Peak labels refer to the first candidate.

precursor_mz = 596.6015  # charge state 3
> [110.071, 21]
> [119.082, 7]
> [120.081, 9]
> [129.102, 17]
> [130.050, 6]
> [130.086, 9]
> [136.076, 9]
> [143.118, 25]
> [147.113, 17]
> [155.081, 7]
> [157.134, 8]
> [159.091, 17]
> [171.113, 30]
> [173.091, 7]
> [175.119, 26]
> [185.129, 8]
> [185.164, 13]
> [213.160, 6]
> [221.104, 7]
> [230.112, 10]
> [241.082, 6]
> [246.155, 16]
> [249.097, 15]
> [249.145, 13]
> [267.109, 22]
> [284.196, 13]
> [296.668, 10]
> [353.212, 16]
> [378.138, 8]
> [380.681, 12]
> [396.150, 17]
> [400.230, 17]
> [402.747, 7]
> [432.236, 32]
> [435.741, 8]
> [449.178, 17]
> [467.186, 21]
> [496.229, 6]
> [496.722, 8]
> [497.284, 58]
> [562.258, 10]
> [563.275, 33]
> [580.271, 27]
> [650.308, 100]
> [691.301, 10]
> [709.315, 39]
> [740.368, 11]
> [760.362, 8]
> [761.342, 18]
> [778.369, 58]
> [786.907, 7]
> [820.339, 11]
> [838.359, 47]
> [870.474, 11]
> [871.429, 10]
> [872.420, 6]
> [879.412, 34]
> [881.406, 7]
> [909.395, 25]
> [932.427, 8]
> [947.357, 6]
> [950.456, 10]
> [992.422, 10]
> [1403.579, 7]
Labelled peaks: y1 at 175.12, y2 at 246.16, y3 at 432.24, y4 at 563.28, y5 at 650.31, y6 at 778.37, y7 at 879.41, y8 at 950.46, b2 at 267.11, b3 at 396.15, b4 at 467.19, b5 at 580.27, b6 at 709.32, b7 at 838.36, b8 at 909.40, y6-H2O at 760.36, y6-H2O 2+ at 380.68, b2-H2O at 249.10, b3-H2O at 378.14, b4-H2O at 449.18, b5-H2O at 562.26, b6-H2O at 691.30, b7-H2O at 820.34, b9-H2O at 992.42, b9-H2O 2+ at 496.72, a8 at 881.41, AT-H2O internal at 155.08, AL-CO internal at 157.13, AT internal at 173.09, AL internal at 185.13, TQ internal at 230.11, imm. H at 110.07, imm. W at 159.09
First choice: EHEALEEATQSMWAR (very likely, 90%)
Formula: C75H114N22O27S; Error: -6.6 ppm; Share of listed intensity explained: 64%; Cleavages seen: 13 of 14; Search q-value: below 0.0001; Species: Mus musculus

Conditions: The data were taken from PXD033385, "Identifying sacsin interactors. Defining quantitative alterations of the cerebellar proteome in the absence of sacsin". Organisms in this study: Homo sapiens and Mus musculus. The enzyme used for digestion was trypsin. The spectra were recorded with HCD fragmentation.